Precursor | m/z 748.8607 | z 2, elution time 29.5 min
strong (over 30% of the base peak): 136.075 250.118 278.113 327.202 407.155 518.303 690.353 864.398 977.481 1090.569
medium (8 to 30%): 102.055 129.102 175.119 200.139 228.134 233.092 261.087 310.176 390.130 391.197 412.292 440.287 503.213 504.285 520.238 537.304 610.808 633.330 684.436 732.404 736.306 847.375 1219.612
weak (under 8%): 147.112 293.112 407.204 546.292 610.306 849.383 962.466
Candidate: NYELLC[Propionamide]GDNTRK (confidence 0.75); or something unlisted (confidence 0.25)
Measured neutral mass: 1495.707 Da
Matched peaks: y1 at 147.112, y4 at 518.303, y6 at 690.353, y8 at 977.481, y9 at 1090.569, y10 at 1219.612, y10(2+) at 610.306, b2 at 278.113, b3 at 407.155, b4 at 520.238, b5 at 633.330, b7 at 864.398, y1-18 at 129.102, b2-17 at 261.087, b3-17 at 390.130, b4-17 at 503.213, b7-17 at 847.375, a2 at 250.118, internal YE at 293.112, E immonium at 102.055, Y immonium at 136.075, y10(2+) 13C at 610.808

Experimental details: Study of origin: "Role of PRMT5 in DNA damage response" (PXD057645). Sample source (organism): Homo sapiens. Experimental condition: treatment: untreated. Peptides were produced with trypsin as the protease. Acquisition details: instrument Orbitrap Exploris 240, fragmentation HCD.